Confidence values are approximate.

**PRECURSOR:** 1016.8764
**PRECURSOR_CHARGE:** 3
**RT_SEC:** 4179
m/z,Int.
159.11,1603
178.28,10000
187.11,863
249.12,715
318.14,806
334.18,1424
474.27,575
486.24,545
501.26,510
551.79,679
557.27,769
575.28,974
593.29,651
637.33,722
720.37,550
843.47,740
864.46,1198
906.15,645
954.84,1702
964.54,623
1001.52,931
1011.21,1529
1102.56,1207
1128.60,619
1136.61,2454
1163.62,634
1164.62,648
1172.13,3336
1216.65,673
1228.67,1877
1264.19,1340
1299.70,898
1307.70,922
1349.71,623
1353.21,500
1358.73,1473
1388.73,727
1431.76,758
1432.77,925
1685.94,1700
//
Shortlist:
* SVFTSALANETNKPIFLITHNLYQAQK (99%)
Modifications: none; Elemental formula: C139H218N36O41; Calculated monoisotopic mass: 3047.6080 Da; Mass error: -0.2 ppm; Matched intensity: 60%; Taxon: Bacillus subtilis; Residues the ladder does not order: S1-V2, N9-T11, N12-K13, P14-I18, N21-L22, Q24-K27
Peak labels:
  159.11 a2
  187.11 b2
  249.12 internal-FT
  334.18 b3
  474.27 y4
  501.26 y8++
  551.79 y9++
  575.28 b6-H2O
  593.29 b6
  637.33 y5
  843.47 y14++
  864.46 y7
  954.84 y25+++
  964.54 y16++
  1001.52 y8
  1011.21 prec-NH3+++
  1102.56 y9
  1136.61 y19++
  1163.62 y20-NH3++
  1172.13 y20++
  1228.67 y21++
  1264.19 y22++
  1307.70 y23++
  1349.71 y24-NH3++
  1431.76 y25++
  1685.94 y14

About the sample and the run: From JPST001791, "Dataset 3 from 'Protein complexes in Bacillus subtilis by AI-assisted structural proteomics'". The analysed material came from Bacillus subtilis subsp. subtilis str. 168. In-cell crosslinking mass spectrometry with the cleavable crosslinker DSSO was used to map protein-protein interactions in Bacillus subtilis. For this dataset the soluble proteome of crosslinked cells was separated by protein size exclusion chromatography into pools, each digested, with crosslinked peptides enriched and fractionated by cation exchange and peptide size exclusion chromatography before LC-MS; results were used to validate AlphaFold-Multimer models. Experimental condition: strain: 168; material: cells, soluble proteome; treatment: in-cell crosslinking with DSSO; extract: crosslinked peptides enriched by cation exchange and size exclusion chromatography. Protease for the digest: trypsin. Instrument = Orbitrap Fusion Lumos.